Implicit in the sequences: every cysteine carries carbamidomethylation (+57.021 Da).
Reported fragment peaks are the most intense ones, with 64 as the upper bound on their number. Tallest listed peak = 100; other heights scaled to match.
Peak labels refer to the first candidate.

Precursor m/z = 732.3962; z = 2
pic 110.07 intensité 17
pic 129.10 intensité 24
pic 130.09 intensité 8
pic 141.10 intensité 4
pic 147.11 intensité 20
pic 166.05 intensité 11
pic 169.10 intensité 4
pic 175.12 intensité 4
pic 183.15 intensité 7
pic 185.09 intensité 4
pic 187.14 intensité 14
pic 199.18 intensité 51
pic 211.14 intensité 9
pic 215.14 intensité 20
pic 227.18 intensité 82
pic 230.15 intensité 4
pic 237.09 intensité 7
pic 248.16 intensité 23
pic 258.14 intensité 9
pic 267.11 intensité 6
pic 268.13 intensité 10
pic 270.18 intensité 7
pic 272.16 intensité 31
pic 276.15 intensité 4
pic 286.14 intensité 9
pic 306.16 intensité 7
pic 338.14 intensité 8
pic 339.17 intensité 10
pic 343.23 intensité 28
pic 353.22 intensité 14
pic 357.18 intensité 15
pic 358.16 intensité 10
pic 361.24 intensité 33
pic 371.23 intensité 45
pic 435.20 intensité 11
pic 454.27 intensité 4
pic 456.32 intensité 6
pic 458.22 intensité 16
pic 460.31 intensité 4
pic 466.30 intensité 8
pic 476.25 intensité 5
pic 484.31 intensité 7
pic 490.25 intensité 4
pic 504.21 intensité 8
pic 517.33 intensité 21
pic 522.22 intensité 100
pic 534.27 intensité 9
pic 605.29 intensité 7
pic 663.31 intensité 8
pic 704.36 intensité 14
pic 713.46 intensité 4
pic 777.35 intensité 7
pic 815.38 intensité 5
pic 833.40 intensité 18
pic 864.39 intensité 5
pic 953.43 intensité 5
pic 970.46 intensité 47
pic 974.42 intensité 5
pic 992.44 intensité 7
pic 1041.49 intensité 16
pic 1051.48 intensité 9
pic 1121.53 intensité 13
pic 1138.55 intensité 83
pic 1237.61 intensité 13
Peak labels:
- y1, 147.11
- y4, 476.25
- y5, 605.29
- y6, 704.36
- y7, 833.40
- y8, 970.46
- y9, 1041.49
- y10, 1138.55
- y11, 1237.61
- b2, 227.18
- y1-H2O, 129.10
- y1-NH3, 130.09
- y2-NH3, 258.14
- y7-H2O, 815.38
- y8-NH3, 953.43
- y10-NH3, 1121.53
- a2, 199.18
- internal PA-CO, 141.10
- internal PA, 169.10
- internal HE, 267.11
- internal PAH, 306.16
- internal EVE, 358.16
- internal PAHE, 435.20
- internal PAHEV, 534.27
- internal PAHEVE, 663.31
- imm(H), 110.07
Proposed peptides:
* ILVPAHEVENSQK (prob. 99%)
Monoisotopic mass: 1462.7780 Da
Precursor mass error: -0.1 ppm
Share of listed intensity explained: 48%
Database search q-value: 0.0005

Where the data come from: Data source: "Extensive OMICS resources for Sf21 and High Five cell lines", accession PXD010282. Organisms in this study: Spodoptera frugiperda and Trichoplusia ni. Protein digestion was performed with trypsin. Multiply charged fragments may be listed at their singly charged m/z, since the data were charge-deconvoluted.